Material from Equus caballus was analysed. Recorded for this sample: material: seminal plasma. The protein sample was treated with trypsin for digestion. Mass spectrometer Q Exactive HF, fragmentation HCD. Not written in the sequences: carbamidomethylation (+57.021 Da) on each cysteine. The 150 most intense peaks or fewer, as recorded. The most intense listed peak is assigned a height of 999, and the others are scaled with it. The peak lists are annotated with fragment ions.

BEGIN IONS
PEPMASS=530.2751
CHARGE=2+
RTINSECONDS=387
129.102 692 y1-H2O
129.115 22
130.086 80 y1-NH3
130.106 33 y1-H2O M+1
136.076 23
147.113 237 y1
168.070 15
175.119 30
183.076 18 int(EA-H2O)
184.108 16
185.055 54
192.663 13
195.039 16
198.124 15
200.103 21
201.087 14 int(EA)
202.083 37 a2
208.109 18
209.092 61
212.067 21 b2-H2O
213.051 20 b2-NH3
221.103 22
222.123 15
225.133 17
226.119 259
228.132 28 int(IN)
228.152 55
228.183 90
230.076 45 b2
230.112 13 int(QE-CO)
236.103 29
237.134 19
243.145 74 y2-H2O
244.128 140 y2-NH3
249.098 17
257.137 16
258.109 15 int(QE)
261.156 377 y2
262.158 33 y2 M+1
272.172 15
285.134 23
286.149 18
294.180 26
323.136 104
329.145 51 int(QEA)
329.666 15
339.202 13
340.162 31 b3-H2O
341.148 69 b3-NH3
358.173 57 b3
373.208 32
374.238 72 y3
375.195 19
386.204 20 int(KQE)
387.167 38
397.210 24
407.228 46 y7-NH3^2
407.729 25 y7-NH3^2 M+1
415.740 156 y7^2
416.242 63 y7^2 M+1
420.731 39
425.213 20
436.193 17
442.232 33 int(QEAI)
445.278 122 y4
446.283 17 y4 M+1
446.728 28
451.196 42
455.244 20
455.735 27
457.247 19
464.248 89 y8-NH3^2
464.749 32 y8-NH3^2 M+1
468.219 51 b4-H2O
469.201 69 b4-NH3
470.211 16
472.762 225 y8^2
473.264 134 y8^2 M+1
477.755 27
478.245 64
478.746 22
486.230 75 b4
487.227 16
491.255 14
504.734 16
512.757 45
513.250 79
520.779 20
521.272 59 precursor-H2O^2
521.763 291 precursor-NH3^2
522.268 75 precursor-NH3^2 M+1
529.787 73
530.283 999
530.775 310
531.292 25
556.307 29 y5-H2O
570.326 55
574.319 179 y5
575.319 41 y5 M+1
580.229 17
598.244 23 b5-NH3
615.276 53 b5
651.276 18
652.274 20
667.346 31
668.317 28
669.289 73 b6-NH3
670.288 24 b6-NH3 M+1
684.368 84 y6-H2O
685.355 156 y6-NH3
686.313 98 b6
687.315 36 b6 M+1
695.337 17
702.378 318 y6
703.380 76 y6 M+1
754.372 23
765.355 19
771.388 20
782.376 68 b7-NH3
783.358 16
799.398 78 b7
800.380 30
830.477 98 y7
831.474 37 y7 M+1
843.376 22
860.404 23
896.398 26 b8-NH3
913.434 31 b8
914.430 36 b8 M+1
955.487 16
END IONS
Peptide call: DNKQEAINK
P(correct): 0.99
PTMs: none; Monoisotopic mass: 1058.5356 Da; Error: +0.0 ppm; Intensity explained: 61%; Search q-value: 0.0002; Source protein: Beta-defensin (A0A3Q2HBB8); Taxon: Equus caballus; Residues whose order the peaks leave open: none